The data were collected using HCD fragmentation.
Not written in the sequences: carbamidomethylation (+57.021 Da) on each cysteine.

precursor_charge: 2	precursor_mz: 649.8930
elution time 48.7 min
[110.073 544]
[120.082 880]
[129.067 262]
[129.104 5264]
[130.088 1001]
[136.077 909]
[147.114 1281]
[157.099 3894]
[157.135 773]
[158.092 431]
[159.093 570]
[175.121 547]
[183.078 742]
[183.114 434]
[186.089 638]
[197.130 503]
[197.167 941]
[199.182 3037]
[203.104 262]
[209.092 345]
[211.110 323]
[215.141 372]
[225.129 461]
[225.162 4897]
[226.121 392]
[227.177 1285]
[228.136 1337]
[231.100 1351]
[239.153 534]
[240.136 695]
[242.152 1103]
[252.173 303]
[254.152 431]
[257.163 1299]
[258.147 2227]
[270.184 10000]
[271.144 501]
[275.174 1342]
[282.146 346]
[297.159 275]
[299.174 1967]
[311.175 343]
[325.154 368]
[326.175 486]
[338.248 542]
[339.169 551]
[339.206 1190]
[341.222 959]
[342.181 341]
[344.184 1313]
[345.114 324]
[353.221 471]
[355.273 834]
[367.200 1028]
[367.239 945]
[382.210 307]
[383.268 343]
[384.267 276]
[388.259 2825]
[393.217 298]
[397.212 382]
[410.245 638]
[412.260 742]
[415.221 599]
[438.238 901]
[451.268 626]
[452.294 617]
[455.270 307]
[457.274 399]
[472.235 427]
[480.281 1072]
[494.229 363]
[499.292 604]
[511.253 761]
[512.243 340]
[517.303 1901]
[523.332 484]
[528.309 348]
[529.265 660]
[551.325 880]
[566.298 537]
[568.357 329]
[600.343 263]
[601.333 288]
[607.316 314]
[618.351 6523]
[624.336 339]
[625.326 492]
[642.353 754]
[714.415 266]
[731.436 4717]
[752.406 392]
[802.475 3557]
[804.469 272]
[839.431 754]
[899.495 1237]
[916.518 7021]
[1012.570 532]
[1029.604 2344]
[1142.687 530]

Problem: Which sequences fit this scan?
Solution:
  GVLLNAITELQK, very high

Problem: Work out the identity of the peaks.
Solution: 129.10 = a(2); 130.09 = y(1)-NH3; 147.11 = y(1); 157.10 = b(2); 158.09 = int NA-CO; 186.09 = int NA; 197.13 = int IT-H2O; 199.18 = int LL-CO; 203.10 = int TE-CO; 215.14 = int IT; 227.18 = int LL; 228.14 = int LN; 231.10 = int TE; 242.15 = int LQ; 252.17 = b(3)-H2O; 257.16 = y(2)-H2O; 258.15 = y(2)-NH3; 270.18 = b(3); 275.17 = y(2); 299.17 = int LNA; 326.18 = int ITE-H2O; 341.22 = int LLN; 344.18 = int ITE; 355.27 = a(4); 383.27 = b(4); 388.26 = y(3); 412.26 = int LLNA; 415.22 = int AITE; 480.28 = b(5)-NH3; 499.29 = y(4)-H2O; 517.30 = y(4); 551.33 = b(6)-NH3; 600.34 = y(5)-H2O; 618.35 = y(5); 714.42 = y(6)-NH3; 731.44 = y(6); 802.48 = y(7); 899.50 = y(8)-NH3; 916.52 = y(8); 1012.57 = y(9)-NH3; 1029.60 = y(9); 1142.69 = y(10)

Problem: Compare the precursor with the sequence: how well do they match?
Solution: Computed m/z 649.8876, giving +8.4 ppm error.

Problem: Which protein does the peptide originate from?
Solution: Protein MEMO1 (MEMO1, Q9Y316), residues 250 to 261.

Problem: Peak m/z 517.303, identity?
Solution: The ion y(4) gives the peak at m/z 517.303; it corresponds to the last 4 residues (ELQK), charge 1+.